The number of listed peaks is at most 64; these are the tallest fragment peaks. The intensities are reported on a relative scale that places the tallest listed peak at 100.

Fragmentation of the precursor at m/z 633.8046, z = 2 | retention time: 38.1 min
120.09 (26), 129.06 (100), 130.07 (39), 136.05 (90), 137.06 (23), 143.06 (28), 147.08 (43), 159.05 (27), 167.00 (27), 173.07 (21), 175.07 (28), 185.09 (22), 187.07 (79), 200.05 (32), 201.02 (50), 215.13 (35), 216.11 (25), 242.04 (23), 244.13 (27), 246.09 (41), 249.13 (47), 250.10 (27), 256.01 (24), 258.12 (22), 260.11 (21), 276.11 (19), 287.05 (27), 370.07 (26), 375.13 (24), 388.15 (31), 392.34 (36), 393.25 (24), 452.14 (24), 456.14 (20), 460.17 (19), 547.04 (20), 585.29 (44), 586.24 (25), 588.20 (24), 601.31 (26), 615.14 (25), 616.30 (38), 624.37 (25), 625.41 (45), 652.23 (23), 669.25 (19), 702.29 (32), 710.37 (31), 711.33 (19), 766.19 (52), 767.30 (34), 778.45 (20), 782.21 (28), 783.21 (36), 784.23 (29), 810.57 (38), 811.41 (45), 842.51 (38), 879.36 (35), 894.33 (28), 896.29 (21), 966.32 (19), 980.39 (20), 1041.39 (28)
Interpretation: (+57.02)-DNTINSLM(+15.99)ASK - likely, 80%; else D(+57.02)NTINSLM(+15.99)ASK - long shot, 10%
Positional isomers that this scan does not fully resolve.
Species: Exaiptasia diaphana
Assignments under the best match: 129.06 y1-H2O; 147.08 y1; 173.07 b1; 287.05 b2; 370.07 b3-H2O; 388.15 b3; 452.14 y4; 615.14 b5; 652.23 y6; 702.29 b6; 766.19 y7; 879.36 y8; 980.39 y9

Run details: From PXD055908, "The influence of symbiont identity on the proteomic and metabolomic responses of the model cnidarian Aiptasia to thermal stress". organism=Exaiptasia diaphana. Proteins were digested with trypsin. MS instrument: Orbitrap Fusion Lumos | fragmentation: HCD. The fragment scans are low resolution (about ±0.5 m/z).